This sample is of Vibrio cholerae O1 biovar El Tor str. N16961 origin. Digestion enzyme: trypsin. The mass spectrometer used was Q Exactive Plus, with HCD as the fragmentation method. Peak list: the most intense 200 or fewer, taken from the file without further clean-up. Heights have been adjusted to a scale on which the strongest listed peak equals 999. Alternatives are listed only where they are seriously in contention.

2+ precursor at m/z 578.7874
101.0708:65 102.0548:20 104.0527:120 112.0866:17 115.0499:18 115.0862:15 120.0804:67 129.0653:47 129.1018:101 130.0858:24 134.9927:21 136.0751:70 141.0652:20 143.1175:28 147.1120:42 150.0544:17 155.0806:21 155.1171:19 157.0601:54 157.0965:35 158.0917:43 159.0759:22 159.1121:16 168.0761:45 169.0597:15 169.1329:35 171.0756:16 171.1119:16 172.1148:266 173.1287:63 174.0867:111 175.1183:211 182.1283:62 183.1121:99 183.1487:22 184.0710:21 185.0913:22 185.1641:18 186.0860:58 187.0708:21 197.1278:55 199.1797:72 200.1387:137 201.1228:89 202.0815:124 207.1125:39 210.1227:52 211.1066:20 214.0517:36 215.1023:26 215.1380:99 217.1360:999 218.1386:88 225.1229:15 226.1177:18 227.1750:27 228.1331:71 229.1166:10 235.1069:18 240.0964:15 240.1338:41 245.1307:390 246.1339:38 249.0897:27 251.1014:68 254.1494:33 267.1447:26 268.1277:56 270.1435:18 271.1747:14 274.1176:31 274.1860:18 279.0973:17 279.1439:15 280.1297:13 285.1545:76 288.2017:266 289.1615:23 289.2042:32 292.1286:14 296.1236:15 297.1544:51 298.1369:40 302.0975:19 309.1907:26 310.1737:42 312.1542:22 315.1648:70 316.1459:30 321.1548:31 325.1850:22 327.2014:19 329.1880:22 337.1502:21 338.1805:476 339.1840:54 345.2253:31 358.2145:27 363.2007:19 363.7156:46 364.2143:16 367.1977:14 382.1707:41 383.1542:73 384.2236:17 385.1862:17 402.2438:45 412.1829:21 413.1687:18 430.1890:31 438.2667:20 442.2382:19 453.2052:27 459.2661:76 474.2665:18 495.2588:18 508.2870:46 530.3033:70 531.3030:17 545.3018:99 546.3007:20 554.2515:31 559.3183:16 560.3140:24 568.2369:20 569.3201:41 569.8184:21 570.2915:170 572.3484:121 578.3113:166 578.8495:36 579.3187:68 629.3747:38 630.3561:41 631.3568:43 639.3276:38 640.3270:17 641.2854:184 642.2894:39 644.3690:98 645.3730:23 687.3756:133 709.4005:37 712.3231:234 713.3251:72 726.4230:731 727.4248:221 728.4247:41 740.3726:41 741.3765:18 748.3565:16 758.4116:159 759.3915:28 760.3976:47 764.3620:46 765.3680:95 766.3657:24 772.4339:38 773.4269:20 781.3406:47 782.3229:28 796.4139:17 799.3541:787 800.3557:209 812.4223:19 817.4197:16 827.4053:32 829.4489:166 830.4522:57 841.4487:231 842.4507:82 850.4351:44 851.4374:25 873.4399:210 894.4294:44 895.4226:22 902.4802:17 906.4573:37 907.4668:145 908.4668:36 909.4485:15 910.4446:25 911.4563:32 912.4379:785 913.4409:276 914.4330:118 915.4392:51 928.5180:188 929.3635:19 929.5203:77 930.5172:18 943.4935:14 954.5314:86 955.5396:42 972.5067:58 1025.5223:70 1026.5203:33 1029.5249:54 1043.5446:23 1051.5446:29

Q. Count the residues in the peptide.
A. Length: 10 residues.

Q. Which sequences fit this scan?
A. MIISASTDYR
Est. probability: 99%

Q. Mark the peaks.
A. 104.0527 immonium M; 112.0866 immonium R-NH3; 136.0751 immonium Y; 141.0652 internal-SA-H2O; 158.0917 y1-NH3; 159.0759 internal-SA; 173.1287 internal-IS-CO; 175.1183 y1; 183.1121 internal-IS-H2O; 199.1797 internal-II-CO; 201.1228 internal-IS; 217.1360 a2; 218.1386 a2 13C; 227.1750 internal-II; 245.1307 b2; 246.1339 b2 13C; 251.1014 internal-DY-CO; 279.0973 internal-DY; 321.1548 y2-NH3; 338.1805 y2; 339.1840 y2 13C; 358.2145 b3; 453.2052 y3; 554.2515 y4; 641.2854 y5; 642.2894 y5 13C; 712.3231 y6; 713.3251 y6 13C; 781.3406 y7-H2O; 782.3229 y7-NH3; 799.3541 y7; 800.3557 y7 13C; 894.4294 y8-H2O; 912.4379 y8; 913.4409 y8 13C; 1025.5223 y9; 1026.5203 y9 13C

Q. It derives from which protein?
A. L-lactate dehydrogenase (lldD, Q9KKW6), residues 1 to 10.

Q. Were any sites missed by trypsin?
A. It has none.

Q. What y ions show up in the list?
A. y1, y2, y3, y4, y5, y6, y7, y8 and y9.